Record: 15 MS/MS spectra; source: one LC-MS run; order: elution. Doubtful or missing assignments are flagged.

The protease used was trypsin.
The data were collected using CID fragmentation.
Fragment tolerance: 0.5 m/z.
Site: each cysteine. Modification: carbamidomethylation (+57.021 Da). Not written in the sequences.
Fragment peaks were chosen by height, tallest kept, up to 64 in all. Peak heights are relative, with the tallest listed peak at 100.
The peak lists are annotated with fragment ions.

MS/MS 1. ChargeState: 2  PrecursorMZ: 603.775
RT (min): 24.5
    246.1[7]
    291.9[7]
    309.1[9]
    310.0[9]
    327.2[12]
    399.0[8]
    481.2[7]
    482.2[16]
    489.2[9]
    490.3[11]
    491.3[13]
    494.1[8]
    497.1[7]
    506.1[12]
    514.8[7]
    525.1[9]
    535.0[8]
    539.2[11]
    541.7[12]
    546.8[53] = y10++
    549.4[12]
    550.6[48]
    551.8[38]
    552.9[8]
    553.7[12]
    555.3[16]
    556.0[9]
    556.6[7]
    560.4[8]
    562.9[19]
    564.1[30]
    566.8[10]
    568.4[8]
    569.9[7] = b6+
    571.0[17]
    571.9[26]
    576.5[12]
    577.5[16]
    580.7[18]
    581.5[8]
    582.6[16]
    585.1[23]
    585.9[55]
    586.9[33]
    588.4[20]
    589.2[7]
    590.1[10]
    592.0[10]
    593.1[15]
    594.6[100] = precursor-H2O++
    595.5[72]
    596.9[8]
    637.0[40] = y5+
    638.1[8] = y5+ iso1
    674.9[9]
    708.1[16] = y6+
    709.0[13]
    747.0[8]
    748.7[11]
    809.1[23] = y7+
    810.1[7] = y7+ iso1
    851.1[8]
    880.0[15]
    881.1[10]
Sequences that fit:
  NPDATASM(+15.99)LDR: confident
PTMs: oxidation on M8 | Matched intensity: 23%

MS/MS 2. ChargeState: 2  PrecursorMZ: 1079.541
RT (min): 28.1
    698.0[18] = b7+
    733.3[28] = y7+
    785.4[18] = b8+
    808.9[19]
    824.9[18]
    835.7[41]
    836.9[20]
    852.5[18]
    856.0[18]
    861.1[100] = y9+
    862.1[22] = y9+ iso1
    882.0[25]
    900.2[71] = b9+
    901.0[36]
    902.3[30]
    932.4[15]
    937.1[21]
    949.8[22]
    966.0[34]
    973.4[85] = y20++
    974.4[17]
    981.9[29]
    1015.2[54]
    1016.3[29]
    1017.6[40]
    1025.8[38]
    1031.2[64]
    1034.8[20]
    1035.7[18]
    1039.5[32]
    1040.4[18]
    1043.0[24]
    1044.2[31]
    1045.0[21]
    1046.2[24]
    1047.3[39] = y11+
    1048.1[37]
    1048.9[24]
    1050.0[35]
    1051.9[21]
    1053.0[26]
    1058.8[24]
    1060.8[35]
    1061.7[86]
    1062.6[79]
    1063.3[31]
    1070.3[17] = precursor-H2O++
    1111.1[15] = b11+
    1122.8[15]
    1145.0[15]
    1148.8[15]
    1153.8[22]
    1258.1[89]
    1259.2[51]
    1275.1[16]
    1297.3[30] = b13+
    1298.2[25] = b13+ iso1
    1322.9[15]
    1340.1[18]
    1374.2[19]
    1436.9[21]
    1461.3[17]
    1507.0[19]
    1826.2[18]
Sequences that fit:
  IVQGTQASDPNSVGASQNASVK: fairly confident
PTMs: none | Matched intensity: 24%

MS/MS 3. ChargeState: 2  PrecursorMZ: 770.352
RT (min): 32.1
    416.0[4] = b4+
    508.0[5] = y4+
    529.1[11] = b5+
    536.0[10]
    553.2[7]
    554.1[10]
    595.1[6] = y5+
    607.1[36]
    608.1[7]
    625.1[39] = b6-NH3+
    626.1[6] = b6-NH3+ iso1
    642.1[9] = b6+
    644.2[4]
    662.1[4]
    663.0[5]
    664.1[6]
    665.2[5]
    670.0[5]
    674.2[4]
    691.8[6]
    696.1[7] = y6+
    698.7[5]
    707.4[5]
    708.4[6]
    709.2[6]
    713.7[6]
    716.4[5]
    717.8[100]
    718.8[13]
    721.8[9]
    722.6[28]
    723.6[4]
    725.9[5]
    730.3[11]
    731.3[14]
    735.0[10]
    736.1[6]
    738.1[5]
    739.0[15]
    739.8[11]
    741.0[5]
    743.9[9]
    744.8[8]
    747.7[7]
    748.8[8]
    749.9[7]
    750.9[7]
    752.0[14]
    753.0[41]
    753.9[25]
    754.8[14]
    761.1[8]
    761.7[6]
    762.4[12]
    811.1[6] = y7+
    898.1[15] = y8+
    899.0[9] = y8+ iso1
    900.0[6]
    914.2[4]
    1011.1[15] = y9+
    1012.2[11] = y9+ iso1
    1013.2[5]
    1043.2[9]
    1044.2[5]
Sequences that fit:
  TDQAILSDTSDM(+15.99)AR: confident
PTMs: oxidation on M12 | Matched intensity: 20%

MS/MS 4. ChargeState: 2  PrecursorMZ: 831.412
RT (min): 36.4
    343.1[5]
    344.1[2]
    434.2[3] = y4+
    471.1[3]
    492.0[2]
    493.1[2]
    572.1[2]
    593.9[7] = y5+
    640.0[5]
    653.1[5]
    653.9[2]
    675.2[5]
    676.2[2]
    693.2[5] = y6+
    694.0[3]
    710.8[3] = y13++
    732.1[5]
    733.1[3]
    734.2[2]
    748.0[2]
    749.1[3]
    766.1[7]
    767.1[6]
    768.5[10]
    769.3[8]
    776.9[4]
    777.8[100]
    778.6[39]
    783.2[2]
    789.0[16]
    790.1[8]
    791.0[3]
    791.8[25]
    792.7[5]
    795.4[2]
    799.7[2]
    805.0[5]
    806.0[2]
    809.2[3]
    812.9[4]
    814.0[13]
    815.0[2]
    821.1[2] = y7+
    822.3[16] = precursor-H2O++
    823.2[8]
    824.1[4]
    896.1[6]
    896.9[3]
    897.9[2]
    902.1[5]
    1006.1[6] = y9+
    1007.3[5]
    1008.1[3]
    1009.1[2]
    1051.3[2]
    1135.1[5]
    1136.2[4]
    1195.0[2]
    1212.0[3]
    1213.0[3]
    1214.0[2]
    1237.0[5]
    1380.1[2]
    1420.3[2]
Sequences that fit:
  QLALTEGQQVCGETK: fairly confident
PTMs: only the fixed ones | Matched intensity: 10%

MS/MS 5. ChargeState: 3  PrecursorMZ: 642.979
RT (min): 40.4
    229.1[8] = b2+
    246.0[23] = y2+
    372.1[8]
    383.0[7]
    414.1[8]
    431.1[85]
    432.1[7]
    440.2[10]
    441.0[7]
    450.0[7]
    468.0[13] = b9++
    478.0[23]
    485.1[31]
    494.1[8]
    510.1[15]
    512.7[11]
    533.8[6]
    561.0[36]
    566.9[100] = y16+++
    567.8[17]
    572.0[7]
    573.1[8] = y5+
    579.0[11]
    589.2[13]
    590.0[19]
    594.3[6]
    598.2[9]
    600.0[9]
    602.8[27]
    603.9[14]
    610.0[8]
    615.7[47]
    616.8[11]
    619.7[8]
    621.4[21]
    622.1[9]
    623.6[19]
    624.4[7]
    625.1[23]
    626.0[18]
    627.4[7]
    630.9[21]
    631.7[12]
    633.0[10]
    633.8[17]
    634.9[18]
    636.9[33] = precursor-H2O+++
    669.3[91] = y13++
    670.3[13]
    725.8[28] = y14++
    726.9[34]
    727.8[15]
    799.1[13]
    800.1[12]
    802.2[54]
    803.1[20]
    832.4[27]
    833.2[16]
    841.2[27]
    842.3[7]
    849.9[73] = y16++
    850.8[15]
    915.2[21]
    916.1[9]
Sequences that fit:
  VETM(+15.99)LGDTAIAVHPDDAR: fairly confident
PTMs: oxidation on M4 | Matched intensity: 29%

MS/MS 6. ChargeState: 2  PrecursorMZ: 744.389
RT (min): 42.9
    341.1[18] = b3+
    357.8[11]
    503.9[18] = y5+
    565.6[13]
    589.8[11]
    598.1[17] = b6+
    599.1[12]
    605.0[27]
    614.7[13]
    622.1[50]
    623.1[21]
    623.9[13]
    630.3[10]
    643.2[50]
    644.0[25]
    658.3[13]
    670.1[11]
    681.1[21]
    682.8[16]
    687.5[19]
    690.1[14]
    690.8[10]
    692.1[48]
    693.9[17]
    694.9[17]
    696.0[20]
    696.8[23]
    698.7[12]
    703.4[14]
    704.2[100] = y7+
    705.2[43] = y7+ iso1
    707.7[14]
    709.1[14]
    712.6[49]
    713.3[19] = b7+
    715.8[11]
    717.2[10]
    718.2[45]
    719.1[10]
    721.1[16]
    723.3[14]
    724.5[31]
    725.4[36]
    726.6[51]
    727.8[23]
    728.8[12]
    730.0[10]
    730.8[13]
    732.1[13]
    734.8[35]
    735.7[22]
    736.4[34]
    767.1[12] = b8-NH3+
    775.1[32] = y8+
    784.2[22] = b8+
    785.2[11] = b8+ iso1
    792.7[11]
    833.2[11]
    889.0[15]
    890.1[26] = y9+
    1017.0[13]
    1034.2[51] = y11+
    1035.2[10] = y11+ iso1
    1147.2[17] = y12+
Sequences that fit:
  LNILGSDAAEAQASK: confident
PTMs: none | Matched intensity: 28%

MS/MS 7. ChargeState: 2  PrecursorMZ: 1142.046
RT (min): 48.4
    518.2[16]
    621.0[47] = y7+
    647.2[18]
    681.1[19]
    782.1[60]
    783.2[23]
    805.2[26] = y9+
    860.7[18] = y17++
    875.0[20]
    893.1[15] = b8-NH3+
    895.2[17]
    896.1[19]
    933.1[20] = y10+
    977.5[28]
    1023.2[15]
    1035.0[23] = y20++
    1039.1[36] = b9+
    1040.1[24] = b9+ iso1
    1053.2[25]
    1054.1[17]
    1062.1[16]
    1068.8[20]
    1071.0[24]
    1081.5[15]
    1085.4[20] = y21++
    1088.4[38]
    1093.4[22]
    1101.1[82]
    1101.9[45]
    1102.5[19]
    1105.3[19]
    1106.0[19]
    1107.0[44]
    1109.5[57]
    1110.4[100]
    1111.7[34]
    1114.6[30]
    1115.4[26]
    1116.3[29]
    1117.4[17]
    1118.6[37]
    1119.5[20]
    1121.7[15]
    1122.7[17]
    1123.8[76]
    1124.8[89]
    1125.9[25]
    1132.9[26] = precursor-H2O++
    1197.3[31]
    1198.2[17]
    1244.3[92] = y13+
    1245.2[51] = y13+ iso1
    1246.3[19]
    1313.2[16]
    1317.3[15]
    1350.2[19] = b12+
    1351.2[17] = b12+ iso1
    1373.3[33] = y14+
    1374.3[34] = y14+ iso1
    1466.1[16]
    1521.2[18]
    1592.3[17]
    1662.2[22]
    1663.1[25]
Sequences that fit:
  LTQGYEAM(+15.99)EPDVQAISASAASK: fairly confident
PTMs: oxidation on M8 | Matched intensity: 26%

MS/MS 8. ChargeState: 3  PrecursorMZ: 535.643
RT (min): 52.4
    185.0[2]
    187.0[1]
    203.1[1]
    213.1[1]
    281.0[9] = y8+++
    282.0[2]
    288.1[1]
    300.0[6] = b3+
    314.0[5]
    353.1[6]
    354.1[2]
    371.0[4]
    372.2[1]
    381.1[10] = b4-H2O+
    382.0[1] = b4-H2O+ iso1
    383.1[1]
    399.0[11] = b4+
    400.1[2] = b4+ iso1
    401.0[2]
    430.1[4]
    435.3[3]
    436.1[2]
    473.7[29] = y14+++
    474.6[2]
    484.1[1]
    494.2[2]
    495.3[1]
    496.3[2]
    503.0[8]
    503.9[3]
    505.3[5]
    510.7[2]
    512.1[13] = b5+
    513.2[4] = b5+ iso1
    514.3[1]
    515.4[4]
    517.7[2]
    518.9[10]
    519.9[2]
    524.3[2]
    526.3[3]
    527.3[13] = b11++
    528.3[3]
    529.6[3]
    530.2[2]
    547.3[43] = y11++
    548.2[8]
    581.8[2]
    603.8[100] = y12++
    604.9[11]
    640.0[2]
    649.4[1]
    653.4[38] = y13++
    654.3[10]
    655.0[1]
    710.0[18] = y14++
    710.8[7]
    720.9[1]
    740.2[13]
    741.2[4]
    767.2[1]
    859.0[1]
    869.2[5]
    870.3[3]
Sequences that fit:
  ADLVIPVGTVSGIHAR: confident
PTMs: none | Matched intensity: 64%

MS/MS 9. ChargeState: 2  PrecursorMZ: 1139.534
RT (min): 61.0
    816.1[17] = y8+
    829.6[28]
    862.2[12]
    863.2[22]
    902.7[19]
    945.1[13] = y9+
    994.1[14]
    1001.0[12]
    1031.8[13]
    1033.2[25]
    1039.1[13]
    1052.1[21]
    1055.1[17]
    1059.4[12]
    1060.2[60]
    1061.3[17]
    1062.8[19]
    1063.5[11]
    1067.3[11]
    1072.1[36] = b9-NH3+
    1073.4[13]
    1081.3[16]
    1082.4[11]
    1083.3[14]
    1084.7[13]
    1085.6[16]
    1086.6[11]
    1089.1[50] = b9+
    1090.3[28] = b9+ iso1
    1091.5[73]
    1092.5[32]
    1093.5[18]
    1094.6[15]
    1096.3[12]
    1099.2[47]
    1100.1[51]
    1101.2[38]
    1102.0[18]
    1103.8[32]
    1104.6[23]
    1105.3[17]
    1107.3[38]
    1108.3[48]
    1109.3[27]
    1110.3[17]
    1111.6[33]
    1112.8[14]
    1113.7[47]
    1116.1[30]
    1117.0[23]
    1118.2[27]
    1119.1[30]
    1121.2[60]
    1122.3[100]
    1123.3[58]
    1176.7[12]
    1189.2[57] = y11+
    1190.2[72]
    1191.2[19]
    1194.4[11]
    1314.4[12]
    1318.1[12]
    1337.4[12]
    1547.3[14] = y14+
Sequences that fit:
  VNQM(+15.99)IEDNEPFEGEALLDAK: fairly confident
PTMs: oxidation on M4 | Matched intensity: 13%

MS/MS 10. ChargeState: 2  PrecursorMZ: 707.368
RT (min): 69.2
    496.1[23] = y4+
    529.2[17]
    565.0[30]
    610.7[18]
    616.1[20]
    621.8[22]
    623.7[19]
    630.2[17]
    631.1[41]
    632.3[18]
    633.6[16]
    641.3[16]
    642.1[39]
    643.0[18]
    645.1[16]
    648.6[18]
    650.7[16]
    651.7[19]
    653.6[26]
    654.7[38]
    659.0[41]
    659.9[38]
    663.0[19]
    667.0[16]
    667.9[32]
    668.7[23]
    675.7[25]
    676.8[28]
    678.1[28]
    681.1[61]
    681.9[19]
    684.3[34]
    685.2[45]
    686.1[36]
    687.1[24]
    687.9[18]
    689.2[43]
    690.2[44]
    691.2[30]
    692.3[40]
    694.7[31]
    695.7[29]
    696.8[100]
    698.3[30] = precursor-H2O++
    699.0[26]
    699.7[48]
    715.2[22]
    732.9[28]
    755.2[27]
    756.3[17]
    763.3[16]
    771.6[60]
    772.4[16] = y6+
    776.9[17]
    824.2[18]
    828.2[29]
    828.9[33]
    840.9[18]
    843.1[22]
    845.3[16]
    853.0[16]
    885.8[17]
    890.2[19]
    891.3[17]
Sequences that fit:
  GLSLAEALYEYGK: tentative

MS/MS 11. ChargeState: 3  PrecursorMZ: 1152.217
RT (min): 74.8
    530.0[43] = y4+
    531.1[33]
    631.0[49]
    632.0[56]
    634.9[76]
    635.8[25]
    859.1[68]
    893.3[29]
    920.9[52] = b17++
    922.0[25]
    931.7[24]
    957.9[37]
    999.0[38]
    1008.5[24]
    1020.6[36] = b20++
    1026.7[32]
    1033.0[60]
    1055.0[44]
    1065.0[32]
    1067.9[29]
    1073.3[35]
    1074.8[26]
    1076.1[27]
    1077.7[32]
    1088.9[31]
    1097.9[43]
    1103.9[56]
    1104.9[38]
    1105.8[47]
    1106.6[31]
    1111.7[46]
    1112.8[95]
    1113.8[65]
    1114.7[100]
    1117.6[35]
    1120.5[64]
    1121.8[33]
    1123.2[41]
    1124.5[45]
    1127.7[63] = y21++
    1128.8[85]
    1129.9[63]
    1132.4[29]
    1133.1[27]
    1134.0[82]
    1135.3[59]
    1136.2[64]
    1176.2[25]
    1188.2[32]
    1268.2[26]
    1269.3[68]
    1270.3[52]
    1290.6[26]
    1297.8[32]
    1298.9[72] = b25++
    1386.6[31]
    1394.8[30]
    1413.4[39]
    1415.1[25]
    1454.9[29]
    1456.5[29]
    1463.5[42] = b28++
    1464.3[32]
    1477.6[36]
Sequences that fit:
  LM(+15.99)NEPIEGDEGDILGQLGAAM(+15.99)PQAIEVTPEER: tentative

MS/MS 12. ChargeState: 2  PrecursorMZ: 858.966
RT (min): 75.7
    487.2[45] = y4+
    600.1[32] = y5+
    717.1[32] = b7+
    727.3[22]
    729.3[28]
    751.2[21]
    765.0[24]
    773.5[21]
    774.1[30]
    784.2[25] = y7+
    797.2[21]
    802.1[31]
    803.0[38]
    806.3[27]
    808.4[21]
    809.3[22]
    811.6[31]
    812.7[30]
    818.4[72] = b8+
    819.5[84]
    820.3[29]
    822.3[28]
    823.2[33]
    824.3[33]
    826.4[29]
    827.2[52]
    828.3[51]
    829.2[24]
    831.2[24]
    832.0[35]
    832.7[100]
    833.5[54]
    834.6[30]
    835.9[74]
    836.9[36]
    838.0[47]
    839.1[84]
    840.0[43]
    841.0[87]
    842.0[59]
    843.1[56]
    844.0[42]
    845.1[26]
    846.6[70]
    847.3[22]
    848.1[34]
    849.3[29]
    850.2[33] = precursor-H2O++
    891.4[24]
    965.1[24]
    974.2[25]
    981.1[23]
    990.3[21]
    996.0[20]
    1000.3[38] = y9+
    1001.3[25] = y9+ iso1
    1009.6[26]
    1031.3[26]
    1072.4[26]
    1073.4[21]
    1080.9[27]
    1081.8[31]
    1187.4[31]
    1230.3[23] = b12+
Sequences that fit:
  GIAM(+15.99)EQATDALINLIK: fairly confident
PTMs: oxidation on M4 | Matched intensity: 14%

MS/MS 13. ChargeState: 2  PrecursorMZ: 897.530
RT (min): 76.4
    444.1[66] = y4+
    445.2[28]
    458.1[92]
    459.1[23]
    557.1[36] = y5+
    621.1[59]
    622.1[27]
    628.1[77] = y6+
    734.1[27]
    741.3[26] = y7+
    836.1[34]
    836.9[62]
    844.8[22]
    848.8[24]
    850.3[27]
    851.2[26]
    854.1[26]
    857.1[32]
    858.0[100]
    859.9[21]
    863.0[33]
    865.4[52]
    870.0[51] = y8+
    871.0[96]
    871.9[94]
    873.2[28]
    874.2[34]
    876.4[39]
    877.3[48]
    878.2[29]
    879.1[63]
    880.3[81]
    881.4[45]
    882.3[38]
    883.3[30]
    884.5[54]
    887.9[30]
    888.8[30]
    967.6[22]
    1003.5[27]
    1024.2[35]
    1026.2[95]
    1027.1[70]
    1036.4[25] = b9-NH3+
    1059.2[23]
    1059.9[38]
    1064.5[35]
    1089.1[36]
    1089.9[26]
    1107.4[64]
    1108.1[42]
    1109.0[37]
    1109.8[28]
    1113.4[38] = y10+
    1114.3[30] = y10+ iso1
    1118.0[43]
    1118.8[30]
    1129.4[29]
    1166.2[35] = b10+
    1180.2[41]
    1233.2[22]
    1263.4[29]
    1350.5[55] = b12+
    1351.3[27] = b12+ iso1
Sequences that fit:
  VIQQLVENEIALGVLR: fairly confident
PTMs: none | Matched intensity: 17%

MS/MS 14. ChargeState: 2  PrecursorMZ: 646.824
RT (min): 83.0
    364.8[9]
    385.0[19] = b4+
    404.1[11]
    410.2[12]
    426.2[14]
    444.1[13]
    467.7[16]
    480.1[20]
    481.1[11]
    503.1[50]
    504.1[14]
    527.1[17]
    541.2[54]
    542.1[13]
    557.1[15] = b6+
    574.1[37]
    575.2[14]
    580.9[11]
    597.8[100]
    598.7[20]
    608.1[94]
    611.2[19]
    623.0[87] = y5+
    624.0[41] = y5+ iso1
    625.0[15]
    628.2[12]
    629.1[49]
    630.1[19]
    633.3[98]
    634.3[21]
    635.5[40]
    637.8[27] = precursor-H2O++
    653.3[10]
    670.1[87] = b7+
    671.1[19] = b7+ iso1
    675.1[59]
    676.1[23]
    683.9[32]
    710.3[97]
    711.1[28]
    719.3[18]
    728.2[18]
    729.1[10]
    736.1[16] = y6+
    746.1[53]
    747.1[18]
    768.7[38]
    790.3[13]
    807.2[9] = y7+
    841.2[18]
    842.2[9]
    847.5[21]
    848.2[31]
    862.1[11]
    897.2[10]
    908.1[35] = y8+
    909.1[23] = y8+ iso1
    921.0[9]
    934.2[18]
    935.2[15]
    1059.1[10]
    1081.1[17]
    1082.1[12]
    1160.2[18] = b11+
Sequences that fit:
  GDIVTAIM(+15.99)ELTN: fairly confident
PTMs: oxidation on M8 | Matched intensity: 22%

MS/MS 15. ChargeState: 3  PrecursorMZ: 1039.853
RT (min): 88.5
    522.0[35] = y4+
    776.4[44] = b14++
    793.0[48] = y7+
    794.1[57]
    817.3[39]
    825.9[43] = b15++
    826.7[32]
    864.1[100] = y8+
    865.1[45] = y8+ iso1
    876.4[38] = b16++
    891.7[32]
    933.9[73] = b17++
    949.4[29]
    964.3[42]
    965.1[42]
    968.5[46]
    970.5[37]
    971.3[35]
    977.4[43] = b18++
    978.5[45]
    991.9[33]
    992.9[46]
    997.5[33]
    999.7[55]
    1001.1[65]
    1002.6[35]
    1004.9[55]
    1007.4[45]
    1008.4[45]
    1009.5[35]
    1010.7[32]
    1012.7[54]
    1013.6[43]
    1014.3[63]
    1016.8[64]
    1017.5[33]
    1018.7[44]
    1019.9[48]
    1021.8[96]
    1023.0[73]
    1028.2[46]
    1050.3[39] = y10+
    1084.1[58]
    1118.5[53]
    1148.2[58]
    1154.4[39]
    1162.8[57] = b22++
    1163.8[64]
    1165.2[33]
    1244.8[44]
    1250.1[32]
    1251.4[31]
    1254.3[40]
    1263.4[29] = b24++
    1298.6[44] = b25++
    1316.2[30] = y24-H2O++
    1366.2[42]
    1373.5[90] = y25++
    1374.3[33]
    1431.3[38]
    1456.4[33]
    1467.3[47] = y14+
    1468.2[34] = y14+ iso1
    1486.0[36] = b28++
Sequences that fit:
  SGINPDDLVFHQLDVTDSNSVASLADFIK: fairly confident
PTMs: none | Matched intensity: 30%